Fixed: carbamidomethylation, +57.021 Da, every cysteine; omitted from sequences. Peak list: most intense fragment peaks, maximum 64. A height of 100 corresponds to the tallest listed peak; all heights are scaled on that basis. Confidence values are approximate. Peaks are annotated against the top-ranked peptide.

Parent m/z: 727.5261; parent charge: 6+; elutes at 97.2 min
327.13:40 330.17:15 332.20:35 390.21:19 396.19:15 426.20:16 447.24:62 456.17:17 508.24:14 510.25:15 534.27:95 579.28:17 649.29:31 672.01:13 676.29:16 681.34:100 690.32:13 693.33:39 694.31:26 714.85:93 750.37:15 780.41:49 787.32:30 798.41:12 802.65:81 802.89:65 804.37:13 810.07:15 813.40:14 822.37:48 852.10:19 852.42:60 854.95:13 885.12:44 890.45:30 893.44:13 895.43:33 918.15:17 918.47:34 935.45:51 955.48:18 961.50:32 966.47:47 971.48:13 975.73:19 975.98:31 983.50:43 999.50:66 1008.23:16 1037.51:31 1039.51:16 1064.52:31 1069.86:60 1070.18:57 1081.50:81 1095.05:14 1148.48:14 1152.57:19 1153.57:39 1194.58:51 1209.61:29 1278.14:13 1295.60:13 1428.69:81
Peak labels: [(390.21, "y3 +WGK"), (447.24, "y4 +G"), (534.27, "y5 +S"), (681.34, "y6 +F"), (780.41, "y7 +V"), (895.43, "y8 +D"), (966.47, "y9 +A"), (1081.50, "y10 +D"), (1194.58, "y11 +I"), (1428.69, "y13 +PH"), (714.85, "y13++"), (1095.05, "y19++"), (1152.57, "y20++ +D"), (852.10, "y22+++ +HI"), (885.12, "y23+++ +V"), (918.15, "y24+++ +V"), (999.50, "y26+++ +DE"), (1037.51, "y27+++ +N"), (1069.86, "y28+++ +P"), (332.20, "b3 +AFI"), (1039.51, "b9"), (1153.57, "b10 +N"), (693.33, "b6-H2O"), (327.13, "internal PND"), (330.17, "internal IES"), (456.17, "internal PNDE"), (508.24, "internal ESYK"), (649.29, "internal PHIDAD")]
Proposed sequence: AFIESYKEANPNDEVVHIDLYKENIPHIDADVFSGWGK
Confidence: confident, 99%
Alternative assignments: none
Modified residues: none
Formula: C199H291N49O62
Calculated mass: 4359.1124 Da
Cleavages seen: 20 of 37
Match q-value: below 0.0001
Taxon: Bacillus subtilis
Stretches of unproven order: A1-I3, E4-A9, D13-E14, H17-I18, L20-I25, P26-H27, W36-K38

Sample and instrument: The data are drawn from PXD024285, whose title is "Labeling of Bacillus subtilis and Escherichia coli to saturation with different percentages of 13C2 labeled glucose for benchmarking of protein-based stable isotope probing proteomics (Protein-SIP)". Organisms in this study: Escherichia coli and Bacillus subtilis subsp. subtilis 6051-HGW. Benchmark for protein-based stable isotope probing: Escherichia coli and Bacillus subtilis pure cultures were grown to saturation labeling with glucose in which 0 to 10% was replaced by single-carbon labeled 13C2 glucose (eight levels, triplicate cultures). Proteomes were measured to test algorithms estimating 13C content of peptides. Conditions of this sample: strain: ATCC 6051; material: cells; medium: Bacillus minimal medium with glucose; treatment: glucose-2-13C labeling; dose: 0% 13C2 glucose (natural abundance). Digest: trypsin. MS instrument: Q Exactive Plus | fragmentation: HCD.